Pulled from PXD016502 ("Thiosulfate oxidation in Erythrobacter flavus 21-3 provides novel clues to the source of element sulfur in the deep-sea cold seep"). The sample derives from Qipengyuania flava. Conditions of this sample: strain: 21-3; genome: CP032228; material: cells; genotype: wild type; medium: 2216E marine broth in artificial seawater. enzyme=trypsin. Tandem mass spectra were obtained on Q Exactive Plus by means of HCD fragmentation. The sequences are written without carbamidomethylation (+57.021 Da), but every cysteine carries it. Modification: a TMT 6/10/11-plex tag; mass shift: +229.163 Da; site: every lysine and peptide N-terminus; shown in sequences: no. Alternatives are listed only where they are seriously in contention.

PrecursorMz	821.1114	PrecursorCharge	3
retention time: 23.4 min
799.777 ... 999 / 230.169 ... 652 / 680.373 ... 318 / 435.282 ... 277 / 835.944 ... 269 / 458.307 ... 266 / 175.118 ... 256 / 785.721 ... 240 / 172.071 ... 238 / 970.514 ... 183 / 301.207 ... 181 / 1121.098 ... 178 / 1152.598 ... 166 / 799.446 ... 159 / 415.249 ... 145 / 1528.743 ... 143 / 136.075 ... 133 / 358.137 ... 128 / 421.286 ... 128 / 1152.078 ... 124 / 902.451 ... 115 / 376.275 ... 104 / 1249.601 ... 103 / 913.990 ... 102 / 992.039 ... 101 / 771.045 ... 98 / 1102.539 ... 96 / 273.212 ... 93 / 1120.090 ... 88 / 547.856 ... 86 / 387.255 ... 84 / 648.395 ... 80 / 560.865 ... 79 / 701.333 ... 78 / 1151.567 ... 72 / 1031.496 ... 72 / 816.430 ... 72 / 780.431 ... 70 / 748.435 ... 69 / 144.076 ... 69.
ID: ANPKPM[Oxidation]VFAEAEEDVALR
ID confidence: very strong
Calculated monoisotopic mass: 2460.3088 Da
Share of listed intensity explained: 49%
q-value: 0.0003
Annotation: y1 = 175.118, y4 = 458.307, y8 = 902.451, y9 = 1031.496, y10 = 1102.539, y11 = 1249.601, b1 = 301.207, b2 = 415.249, b4(2+) = 435.282, b10(2+) = 780.431, a1 = 273.212, a2 = 387.255, p-CH4SO(3+) = 799.777, tag ion = 230.169